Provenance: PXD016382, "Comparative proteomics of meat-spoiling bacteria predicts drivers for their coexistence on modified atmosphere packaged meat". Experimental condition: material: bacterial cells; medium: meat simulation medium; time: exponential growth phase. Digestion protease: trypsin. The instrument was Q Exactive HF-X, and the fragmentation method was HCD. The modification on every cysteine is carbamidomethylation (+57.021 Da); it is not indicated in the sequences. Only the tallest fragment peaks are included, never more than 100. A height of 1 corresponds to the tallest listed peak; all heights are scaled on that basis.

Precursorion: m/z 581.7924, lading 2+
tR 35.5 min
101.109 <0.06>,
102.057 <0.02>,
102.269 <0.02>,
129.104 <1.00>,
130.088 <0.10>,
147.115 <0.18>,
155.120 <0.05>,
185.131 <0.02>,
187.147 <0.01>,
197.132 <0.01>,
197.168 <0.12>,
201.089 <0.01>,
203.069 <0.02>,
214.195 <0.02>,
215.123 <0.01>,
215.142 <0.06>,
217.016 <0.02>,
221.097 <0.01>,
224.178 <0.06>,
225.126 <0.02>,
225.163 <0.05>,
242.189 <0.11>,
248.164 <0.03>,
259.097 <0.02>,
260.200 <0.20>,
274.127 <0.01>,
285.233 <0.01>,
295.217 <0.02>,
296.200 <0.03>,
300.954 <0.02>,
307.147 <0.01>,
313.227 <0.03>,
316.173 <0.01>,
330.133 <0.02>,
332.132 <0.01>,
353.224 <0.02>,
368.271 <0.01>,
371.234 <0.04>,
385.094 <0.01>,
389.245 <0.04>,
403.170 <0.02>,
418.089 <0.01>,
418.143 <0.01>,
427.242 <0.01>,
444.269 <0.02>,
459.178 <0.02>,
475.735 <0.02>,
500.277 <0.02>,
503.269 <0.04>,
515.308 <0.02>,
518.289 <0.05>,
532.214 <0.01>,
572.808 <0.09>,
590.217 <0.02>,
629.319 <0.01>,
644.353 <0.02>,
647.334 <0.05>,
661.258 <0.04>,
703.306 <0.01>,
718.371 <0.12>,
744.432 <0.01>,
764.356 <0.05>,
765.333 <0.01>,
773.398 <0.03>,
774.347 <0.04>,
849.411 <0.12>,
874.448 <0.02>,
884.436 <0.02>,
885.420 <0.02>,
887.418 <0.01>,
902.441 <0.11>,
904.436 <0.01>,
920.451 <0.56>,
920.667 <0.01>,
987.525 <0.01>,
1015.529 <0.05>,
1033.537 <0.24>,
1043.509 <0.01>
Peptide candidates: {"EIGVTCPVCK": 0.99}
Mods: only the fixed ones
Elemental formula: C48H83N13O16S2
Calculated mass: 1161.5522 Da
Precursor error: +15.5 ppm
Explained intensity: 57%
Bonds covered: 7 of 9
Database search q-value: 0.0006
Precursor neutral mass: 1161.570 Da
Order not shown by the fragments: G3-V4, P7-V8
Assigned peaks:
- 147.115: y1
- 307.147: y2
- 503.269: y4
- 764.356: y6
- 920.451: y8
- 1033.537: y9
- 500.277: b5
- 129.104: y1-H2O
- 130.088: y1-NH3
- 902.441: y8-H2O
- 1015.529: y9-H2O
- 225.126: b2-H2O
- 102.057: a1
- 215.142: a2
- 371.234: int(IGVT)
- 101.109: imm(K)
Likely co-fragmented peptide: KLAMAEEELK/2 at m/z 581.32, with b2 242.189, y2 260.200, b3 313.227, y3 389.245, b4 444.269, b5 515.308, y4 518.289, b6 644.353, y5 647.334, y6 718.371, b7 773.398, y7 849.411